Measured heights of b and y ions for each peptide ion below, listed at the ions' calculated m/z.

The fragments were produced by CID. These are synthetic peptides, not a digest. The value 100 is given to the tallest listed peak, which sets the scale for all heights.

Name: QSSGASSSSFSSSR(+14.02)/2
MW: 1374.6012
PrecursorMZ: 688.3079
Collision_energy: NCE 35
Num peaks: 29
216.098 5 b2
276.167 7 y2
303.130 3 b3
360.151 2 b4
363.199 12 y3
386.185 7 y7++
429.701 6 y8++
431.188 8 b5
450.231 35 y4
473.217 3 y9++
508.736 2 y10++
518.221 2 b6
537.247 5 y11++
580.763 13 y12++
597.299 31 y5
605.253 3 b7
624.279 28 y13++
684.331 6 y6
771.363 51 y7
858.395 67 y8
926.385 4 b10
945.427 100 y9
1013.417 1 b11
1016.464 9 y10
1073.486 16 y11
1100.449 2 b12
1160.518 25 y12
1187.481 4 b13
1247.550 2 y13

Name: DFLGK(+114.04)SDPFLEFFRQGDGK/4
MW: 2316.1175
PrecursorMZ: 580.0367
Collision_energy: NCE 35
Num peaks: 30
263.103 12 b2
330.675 1 y6++
376.187 5 b3
399.540 1 y10+++
404.209 1 y7++
439.206 7 b7++
477.743 2 y8++
480.914 43 y12+++
487.733 1 b8++
504.241 5 y5
519.256 3 y13+++
542.265 7 y9++
548.267 3 y14+++
561.267 9 b9++
598.807 7 y10++
617.809 2 b10++
628.979 5 y15+++
647.987 68 y16+++
672.341 4 y11++
675.346 2 b5
682.330 2 b11++
685.681 100 y17+++
705.337 2 b17+++
720.867 19 y12++
734.704 1 y18+++
755.864 10 b12++
762.378 1 b6
778.381 3 y13++
821.897 4 y14++
877.405 6 b7

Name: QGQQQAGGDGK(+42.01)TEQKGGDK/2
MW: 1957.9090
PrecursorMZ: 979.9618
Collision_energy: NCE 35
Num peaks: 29
314.146 1 b3
319.161 1 y3
376.183 13 y4
442.204 2 b4
504.278 5 y5
570.263 1 b5
632.336 11 y6
659.815 1 y13++
695.334 2 y14++
759.363 4 y15++
761.379 7 y7
823.392 3 y16++
849.396 1 b17++
862.427 10 y8
870.370 20 b9
887.422 3 y17++
906.909 29 b18++
915.932 7 y18++
927.391 2 b10
1032.532 2 y9
1089.553 100 y10
1097.497 2 b11
1204.580 5 y11
1261.602 7 y12
1318.623 23 y13
1327.587 3 b13
1389.661 14 y14
1517.719 2 y15
1583.741 1 b15

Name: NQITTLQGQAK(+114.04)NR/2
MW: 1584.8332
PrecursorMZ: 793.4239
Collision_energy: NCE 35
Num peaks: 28
243.109 15 b2
289.162 14 y2
356.193 19 b3
457.241 11 b4
458.241 1 y7++
514.783 3 y8++
531.300 36 y3
558.288 3 b5
565.307 2 y9++
602.337 48 y4
615.831 6 y10++
649.347 1 b11++
671.372 21 b6
672.373 23 y11++
730.395 22 y5
736.402 48 y12++
787.417 77 y6
799.431 2 b7
856.452 8 b8
915.476 100 y7
984.511 16 b9
1028.560 37 y8
1055.548 15 b10
1129.607 46 y9
1230.655 61 y10
1297.686 18 b11
1343.739 9 y11
1411.729 6 b12

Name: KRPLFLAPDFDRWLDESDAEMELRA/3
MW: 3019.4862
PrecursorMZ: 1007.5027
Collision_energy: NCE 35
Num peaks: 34
285.203 1 b2
359.240 10 y3
519.808 1 b9++
619.323 9 y5
728.907 6 b12++
748.366 4 y6
755.493 2 b6
819.403 37 y7
821.946 5 b13++
826.530 6 b7
860.902 35 y14++
878.488 3 b14++
918.415 5 y15++
923.583 2 b8
934.430 3 y8
936.002 100 b15++
991.949 37 y16++
1021.462 7 y9
1038.609 29 b9
1097.989 3 y18++
1101.553 46 b18++
1133.508 6 y19++
1137.071 1 b19++
1150.505 45 y10
1190.050 1 y20++
1201.592 17 b20++
1263.584 4 y21++
1265.531 5 y11
1267.113 5 b21++
1300.705 16 b11
1331.634 34 b22++
1368.652 62 y23++
1378.615 2 y12
1564.695 3 y13

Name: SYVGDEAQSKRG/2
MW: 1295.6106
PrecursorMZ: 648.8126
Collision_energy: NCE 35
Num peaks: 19
232.140 5 y2
251.103 17 b2
350.171 5 b3
360.235 5 y3
388.206 8 y7++
445.720 5 y8++
447.267 18 y4
474.231 35 y9++
522.219 9 b5
523.765 100 y10++
575.326 12 y5
605.297 14 y11++
611.297 13 b11++
722.299 2 b7
775.406 35 y7
850.358 2 b8
890.433 14 y8
947.454 59 y9
1046.522 24 y10

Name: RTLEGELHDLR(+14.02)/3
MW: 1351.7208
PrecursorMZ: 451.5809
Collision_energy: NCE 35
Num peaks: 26
186.124 3 b3++
189.135 7 y1
250.645 8 b4++
258.156 1 b2
277.656 72 y4++
302.219 89 y2
334.198 62 y5++
343.677 3 b6++
371.240 6 b3
398.719 3 y6++
400.219 3 b7++
417.246 58 y3
427.230 30 y7++
468.749 12 b8++
491.751 3 y8++
500.283 25 b4
526.262 100 b9++
548.293 3 y9++
554.305 46 y4
557.304 10 b5
582.804 3 b10++
598.817 4 y10++
667.389 8 y5
686.347 77 b6
799.431 37 b7
853.453 1 y7

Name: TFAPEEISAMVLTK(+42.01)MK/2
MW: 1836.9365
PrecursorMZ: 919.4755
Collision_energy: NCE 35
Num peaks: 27
278.153 1 y2
320.160 3 b3
448.259 12 y3
549.307 26 y4
662.391 21 y5
675.298 5 b6
711.373 4 y12++
759.899 100 y13++
761.459 16 y6
788.383 13 b7
795.417 34 y14++
846.423 1 b15++
875.415 5 b8
892.499 22 y7
946.452 3 b9
963.537 13 y8
1050.569 35 y9
1077.492 5 b10
1163.653 16 y10
1176.561 8 b11
1289.645 8 b12
1292.695 5 y11
1390.692 6 b13
1421.738 2 y12
1518.791 18 y13
1589.828 3 y14
1691.838 3 b15

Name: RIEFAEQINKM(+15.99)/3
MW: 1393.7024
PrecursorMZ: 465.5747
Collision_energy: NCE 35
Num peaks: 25
166.053 21 y1
261.141 9 y4++
270.192 1 b2
294.148 7 y2
309.174 25 b5++
325.171 30 y5++
373.695 63 b6++
389.692 15 y6++
399.235 15 b3
408.191 100 y3
425.210 3 y7++
437.725 66 b7++
494.267 97 b8++
498.745 3 y8++
521.275 72 y4
546.303 34 b4
551.288 10 b9++
615.336 81 b10++
617.341 57 b5
619.808 3 y10++
649.334 27 y5
746.383 27 b6
778.376 4 y6
874.442 28 b7
987.526 3 b8